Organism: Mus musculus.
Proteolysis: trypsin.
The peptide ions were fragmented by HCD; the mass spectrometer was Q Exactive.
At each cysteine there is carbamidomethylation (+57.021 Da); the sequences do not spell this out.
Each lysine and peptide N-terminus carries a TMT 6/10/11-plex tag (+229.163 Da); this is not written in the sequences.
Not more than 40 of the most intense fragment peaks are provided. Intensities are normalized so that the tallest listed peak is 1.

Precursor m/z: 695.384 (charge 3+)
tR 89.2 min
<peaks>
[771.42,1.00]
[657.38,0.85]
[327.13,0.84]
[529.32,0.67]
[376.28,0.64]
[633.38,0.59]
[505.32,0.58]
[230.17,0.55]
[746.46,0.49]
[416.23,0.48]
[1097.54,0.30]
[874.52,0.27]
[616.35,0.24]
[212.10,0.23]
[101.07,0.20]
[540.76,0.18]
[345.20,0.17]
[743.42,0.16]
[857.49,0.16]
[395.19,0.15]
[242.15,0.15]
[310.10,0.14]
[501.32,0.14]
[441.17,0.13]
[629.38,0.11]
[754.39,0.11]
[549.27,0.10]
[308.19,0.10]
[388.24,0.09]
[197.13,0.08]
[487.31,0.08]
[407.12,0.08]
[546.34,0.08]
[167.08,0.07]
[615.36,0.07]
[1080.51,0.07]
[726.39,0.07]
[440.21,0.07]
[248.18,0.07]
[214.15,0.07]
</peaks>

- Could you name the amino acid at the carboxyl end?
  Lysine (K).

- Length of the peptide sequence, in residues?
  The peptide has 14 residues.

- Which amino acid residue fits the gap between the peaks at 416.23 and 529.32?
  Gap 113.09: leucine or isoleucine (L/I), residue mass 113.08.

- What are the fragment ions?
  y(1) 376.28, y(2) 505.32, y(3) 633.38, y(4) 746.46, y(5) 874.52, b(1) 345.20, b(2) 416.23, b(3) 529.32, b(4) 657.38, b(5) 771.42, b(8) 1097.54, y(2)-H2O 487.31, y(3)-H2O 615.36, y(3)-NH3 616.35, y(3)-H2O++ 308.19, y(5)-NH3 857.49, b(5)-NH3 754.39, b(8)-NH3 1080.51, a(2) 388.24, a(3) 501.32, a(4) 629.38, a(5) 743.42, internal NP 212.10, internal IQ-CO 214.15, internal IQ 242.15, internal PND 327.13, internal PNDI 440.21, internal NPND 441.17, immonium Q 101.07, intact tag 230.17

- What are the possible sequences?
  DAIQNPNDIQLQEK
Probability correct: 0.99

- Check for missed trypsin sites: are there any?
  None were missed.

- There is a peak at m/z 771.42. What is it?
  At m/z 771.42 the ion is b(5), which denotes the first 5 residues (DAIQN), charge 1+.